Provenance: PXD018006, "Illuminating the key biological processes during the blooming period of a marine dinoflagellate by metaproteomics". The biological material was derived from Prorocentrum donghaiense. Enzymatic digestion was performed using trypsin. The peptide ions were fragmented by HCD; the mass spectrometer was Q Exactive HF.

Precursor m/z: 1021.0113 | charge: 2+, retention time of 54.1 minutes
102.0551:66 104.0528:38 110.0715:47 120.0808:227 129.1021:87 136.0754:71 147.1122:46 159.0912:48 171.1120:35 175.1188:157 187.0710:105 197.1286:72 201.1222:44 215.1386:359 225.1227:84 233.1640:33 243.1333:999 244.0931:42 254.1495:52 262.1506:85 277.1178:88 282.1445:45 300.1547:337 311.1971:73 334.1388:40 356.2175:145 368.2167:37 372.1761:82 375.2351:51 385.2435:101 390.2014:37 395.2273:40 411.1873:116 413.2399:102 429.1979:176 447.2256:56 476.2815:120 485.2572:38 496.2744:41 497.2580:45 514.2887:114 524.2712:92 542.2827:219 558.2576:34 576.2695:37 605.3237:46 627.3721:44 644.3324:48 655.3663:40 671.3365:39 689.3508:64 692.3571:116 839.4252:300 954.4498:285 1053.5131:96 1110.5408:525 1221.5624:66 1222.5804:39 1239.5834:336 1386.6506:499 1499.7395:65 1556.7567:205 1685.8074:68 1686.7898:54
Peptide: IEIEGLFEGVDFSETLSR
ID confidence: 99%
Elemental formula: C91H141N21O32
Calculated mass: 2040.0052 Da
Precursor mass error: +1.4 ppm
Matched intensity: 84%
Bonds covered: 16 of 17
Observed mass: 2040.008 Da
Residues whose order the peaks leave open: I1-E2
Peak assignments: 102.06 = imm. E, 120.08 = imm. F, 171.11 = int(GL), 175.12 = y1, 187.07 = int(EG), 201.12 = int(LS), 215.14 = a2, 225.12 = b2-H2O, 243.13 = b2, 262.15 = y2, 277.12 = int(FE), 282.14 = int(IEG-H2O), 300.15 = int(IEG), 334.14 = int(FEG), 356.22 = b3, 372.18 = int(EIE), 375.24 = y3, 390.20 = int(LFE), 413.24 = int(IEGL), 429.20 = int(EIEG), 447.23 = int(EGLF), 476.28 = y4, 485.26 = b4, 514.29 = a5, 524.27 = b5-H2O, 542.28 = b5, 605.32 = y5, 627.37 = a6, 655.37 = b6, 692.36 = y6, 839.43 = y7, 954.45 = y8, 1053.51 = y9, 1110.54 = y10, 1221.56 = y11-H2O, 1239.58 = y11, 1386.65 = y12, 1499.74 = y13, 1556.76 = y14, 1685.81 = y15